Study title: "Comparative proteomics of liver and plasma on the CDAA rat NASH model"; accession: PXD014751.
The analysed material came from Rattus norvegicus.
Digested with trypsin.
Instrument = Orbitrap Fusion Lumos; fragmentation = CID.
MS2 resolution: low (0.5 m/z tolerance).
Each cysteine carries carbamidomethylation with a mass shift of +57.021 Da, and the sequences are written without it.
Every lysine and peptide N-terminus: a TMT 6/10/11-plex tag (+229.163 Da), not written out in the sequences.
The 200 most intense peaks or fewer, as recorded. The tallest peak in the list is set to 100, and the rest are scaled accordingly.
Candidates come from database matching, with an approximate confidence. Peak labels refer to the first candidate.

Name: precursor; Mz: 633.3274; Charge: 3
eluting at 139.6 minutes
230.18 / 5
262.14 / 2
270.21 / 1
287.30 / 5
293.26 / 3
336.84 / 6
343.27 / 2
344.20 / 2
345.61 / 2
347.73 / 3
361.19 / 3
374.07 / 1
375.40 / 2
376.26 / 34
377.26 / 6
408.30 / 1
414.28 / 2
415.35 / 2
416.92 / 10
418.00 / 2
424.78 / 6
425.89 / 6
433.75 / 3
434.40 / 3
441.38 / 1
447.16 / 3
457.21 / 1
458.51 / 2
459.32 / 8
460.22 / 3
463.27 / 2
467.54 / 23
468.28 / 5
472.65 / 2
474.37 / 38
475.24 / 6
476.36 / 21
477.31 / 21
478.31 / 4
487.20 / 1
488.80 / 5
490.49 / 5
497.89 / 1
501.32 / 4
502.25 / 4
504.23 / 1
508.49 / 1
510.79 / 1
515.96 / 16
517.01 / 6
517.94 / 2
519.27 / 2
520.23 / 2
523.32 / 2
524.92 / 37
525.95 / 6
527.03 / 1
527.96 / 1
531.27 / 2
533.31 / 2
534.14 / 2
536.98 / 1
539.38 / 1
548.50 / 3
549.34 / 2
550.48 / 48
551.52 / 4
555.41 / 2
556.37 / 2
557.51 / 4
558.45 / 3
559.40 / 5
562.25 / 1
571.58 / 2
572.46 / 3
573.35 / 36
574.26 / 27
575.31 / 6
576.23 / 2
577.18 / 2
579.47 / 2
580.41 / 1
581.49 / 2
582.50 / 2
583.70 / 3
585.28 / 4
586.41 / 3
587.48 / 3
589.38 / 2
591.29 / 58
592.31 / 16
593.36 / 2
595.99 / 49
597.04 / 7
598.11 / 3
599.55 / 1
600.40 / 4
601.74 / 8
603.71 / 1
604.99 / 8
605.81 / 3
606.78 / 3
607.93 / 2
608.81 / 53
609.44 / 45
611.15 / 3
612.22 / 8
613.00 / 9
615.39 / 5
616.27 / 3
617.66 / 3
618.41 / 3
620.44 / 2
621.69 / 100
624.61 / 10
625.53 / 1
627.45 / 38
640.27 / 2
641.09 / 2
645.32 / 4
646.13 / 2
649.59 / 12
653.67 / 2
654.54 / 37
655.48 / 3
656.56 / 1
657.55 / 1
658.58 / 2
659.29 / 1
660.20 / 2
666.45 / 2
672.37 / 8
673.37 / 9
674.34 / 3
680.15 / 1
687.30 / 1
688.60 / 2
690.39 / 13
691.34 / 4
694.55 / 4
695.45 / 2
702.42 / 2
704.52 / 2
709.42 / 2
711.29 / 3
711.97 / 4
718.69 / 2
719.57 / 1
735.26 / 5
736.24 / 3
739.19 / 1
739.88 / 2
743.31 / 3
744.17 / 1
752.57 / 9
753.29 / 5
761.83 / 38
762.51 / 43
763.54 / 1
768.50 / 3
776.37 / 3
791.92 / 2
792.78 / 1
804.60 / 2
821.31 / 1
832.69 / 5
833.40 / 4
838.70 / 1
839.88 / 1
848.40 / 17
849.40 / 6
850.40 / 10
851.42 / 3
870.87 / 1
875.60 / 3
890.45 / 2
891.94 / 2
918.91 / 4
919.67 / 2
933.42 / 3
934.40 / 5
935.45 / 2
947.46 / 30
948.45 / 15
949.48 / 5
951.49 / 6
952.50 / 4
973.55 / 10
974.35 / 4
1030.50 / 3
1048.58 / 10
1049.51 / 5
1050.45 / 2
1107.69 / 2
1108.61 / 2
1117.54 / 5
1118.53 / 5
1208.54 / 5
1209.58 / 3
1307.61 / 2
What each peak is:
361.19,b1
376.26,y1
377.26,y1 iso1
459.32,y2-H2O
460.22,y2-H2O iso1
474.37,b7^2
476.36,y6^2 or b2
477.31,y2
478.31,y2 iso1
515.96,b8-H2O^2
524.92,b8^2
573.35,y3-H2O or y8-H2O^2
591.29,y3
595.99,b9-H2O^2
604.99,b9^2
627.45,parent-H2O^3
654.54,b10^2
672.37,y4-H2O
673.37,y4-NH3
690.39,y4
691.34,y4 iso1
735.26,b5
736.24,b5 iso1
761.83,b12^2
848.40,b6
849.40,b6 iso1
850.40,y5
851.42,y5 iso1
947.46,b7
948.45,b7 iso1
951.49,y6
952.50,y6 iso1
1048.58,b8
1049.51,b8 iso1
1208.54,b9
1209.58,b9 iso1
1307.61,b10
Candidates, best first:
1) MDGSDIVTCVNTK: 99%
Molecular formula: C73[13C]8H138N18[15N]2O27S2; Bonds covered: 9 of 12; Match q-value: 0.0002; Precursor neutral mass: 1896.960 Da